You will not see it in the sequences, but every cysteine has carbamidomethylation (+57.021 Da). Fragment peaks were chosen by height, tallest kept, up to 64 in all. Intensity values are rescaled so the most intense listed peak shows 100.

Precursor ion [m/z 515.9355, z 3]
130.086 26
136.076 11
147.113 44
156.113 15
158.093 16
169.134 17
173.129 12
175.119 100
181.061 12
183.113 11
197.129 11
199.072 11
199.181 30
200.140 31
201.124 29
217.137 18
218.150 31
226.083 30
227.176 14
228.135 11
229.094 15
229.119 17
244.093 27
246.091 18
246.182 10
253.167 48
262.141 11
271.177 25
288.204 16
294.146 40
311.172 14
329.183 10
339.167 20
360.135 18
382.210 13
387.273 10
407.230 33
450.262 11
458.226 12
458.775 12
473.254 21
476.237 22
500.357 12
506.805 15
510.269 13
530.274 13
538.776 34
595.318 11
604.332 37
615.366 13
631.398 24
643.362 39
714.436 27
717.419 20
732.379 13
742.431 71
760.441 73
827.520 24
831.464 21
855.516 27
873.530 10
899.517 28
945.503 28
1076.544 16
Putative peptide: ENLIMNNIKEEAK - secure
Molecular formula: C65H112N18O23S | Calculated monoisotopic mass: 1544.7868 Da | Backbone bonds with an ion: 10 of 12 | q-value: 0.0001 | Source protein: Bifunctional glycosyltransferase/methyltransferase (trmB, Q8R6G8) | Protein positions: 403-415 | Protein's organism: Fusobacterium nucleatum | Neutral mass: 1544.785 Da | Residues whose order the peaks leave open: E1-N2
Matched peaks:
130.086 26 y1-17
136.076 11 unassigned
147.113 44 y1
156.113 15 unassigned
158.093 16 unassigned
169.134 17 unassigned
173.129 12 unassigned
175.119 100 unassigned
181.061 12 unassigned
183.113 11 unassigned
197.129 11 unassigned
199.072 11 unassigned
199.181 30 unassigned
200.140 31 y2-18
201.124 29 y2-17
217.137 18 unassigned
218.150 31 y2
226.083 30 b2-18
227.176 14 unassigned
228.135 11 unassigned
229.094 15 unassigned
229.119 17 unassigned
244.093 27 b2
246.091 18 unassigned
246.182 10 unassigned
253.167 48 unassigned
262.141 11 unassigned
271.177 25 unassigned
288.204 16 unassigned
294.146 40 unassigned
311.172 14 unassigned
329.183 10 a3
339.167 20 b3-18
360.135 18 int MNN
382.210 13 unassigned
387.273 10 unassigned
407.230 33 y7-18^2+
450.262 11 unassigned
458.226 12 y4-18
458.775 12 unassigned
473.254 21 y8^2+
476.237 22 y4
500.357 12 unassigned
506.805 15 unassigned
510.269 13 unassigned
530.274 13 unassigned
538.776 34 y9^2+
595.318 11 y10^2+
604.332 37 y5
615.366 13 unassigned
631.398 24 unassigned
643.362 39 unassigned
714.436 27 unassigned
717.419 20 y6
732.379 13 unassigned
742.431 71 unassigned
760.441 73 unassigned
827.520 24 unassigned
831.464 21 y7
855.516 27 unassigned
873.530 10 unassigned
899.517 28 unassigned
945.503 28 y8
1076.544 16 y9
Looks chimeric with: IREMLVLR [z=2] - 175.119 y1, 288.204 y2, 387.273 y3, 500.357 y4, 530.274 b4, 631.398 y5, 643.362 b5, 742.431 b6, 760.441 y6, 855.516 b7

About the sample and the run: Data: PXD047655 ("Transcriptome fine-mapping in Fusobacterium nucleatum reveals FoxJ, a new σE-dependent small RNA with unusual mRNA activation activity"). In terms of species, the sample is from Fusobacterium nucleatum subsp. nucleatum ATCC 23726. Sample details: strain: ATCC 23726; material: cells; genome: NZ_CP028109.1. Proteolysis: trypsin. Fragmentation was carried out by HCD, with Orbitrap Fusion as the instrument.